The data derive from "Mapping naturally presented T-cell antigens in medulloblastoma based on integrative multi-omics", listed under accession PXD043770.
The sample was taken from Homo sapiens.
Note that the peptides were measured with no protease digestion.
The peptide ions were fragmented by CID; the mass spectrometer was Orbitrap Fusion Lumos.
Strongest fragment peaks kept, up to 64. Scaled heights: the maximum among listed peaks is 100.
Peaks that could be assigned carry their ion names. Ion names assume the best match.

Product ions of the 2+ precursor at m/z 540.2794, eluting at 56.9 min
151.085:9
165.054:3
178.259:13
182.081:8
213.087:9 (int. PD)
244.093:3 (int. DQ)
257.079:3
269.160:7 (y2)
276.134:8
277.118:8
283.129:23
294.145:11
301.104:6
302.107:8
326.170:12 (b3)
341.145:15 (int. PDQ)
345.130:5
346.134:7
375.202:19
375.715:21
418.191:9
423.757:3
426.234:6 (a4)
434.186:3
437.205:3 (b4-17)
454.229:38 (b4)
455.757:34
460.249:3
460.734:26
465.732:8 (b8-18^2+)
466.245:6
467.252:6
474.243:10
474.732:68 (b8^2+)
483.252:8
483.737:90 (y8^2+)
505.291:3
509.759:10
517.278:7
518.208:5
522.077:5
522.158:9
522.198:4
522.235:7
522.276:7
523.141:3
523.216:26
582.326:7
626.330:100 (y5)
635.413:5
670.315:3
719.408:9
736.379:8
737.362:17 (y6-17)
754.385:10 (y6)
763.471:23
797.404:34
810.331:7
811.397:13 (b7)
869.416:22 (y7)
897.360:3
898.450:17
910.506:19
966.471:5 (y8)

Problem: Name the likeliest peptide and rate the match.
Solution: LPDQPPYHL - firm

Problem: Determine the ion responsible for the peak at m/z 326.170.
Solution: m/z 326.170 is due to b3, that is, the first 3 residues (LPD), charge 1+.